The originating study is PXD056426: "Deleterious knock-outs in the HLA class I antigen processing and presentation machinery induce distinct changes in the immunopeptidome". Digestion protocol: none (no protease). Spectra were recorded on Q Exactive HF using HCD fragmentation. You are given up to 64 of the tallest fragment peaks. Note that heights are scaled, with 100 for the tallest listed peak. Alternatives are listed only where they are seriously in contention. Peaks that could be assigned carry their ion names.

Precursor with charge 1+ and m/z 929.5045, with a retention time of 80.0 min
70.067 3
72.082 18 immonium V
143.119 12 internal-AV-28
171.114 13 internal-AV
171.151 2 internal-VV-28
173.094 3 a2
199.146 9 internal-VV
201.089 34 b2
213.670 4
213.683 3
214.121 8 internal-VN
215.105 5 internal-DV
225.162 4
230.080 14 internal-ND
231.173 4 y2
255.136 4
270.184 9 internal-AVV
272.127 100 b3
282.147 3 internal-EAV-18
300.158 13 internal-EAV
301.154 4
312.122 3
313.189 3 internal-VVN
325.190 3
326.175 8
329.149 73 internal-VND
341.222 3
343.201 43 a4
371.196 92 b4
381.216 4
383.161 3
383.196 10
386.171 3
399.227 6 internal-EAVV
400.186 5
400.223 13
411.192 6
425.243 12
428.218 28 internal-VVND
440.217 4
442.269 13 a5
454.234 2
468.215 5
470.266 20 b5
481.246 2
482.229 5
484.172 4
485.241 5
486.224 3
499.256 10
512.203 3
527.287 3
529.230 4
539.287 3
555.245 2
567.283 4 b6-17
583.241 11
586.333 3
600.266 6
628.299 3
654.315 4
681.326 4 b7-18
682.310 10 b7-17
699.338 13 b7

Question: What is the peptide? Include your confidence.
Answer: AEAVVNDVL
Confidence: 0.99
Could also be: none

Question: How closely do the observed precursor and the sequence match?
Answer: The calculated value is m/z 929.4938, and the resulting error is +11.5 ppm.

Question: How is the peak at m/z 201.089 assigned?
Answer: Assignment for m/z 201.089: b2, i.e. the first 2 residues (AE), charge 1+.